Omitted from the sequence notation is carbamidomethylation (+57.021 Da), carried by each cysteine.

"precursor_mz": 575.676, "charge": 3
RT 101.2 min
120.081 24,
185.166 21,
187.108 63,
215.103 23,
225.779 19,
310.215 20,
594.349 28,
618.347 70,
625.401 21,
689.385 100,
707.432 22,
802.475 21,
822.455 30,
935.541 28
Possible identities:
1. IPVITTVAGALATADAIK (prob. 90%)
Mods: none
Formula: C78H137N19O24
Theoretical neutral mass: 1724.0084 Da
Share of listed intensity explained: 48%
Bond coverage: 5 of 17
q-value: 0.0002
Protein: Carbamoyl phosphate synthase arginine-specific large chain, chloroplastic (A0A3Q7H3D4)
Position in protein: 1141-1158
Organism: Solanum lycopersicum
Peak assignments:
689.385: y7
618.347: y6
625.401: b6
802.475: y8
310.215: b3

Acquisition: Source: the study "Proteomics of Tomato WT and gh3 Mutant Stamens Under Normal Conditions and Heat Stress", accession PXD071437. The origin of the sample is Solanum lycopersicum. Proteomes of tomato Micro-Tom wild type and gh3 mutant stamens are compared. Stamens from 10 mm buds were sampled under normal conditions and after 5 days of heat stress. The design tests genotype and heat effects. Recorded for this sample: strain: Micro-Tom; material: stamens from 10 mm floral buds. Digestion: trypsin. The instrument was Q Exactive.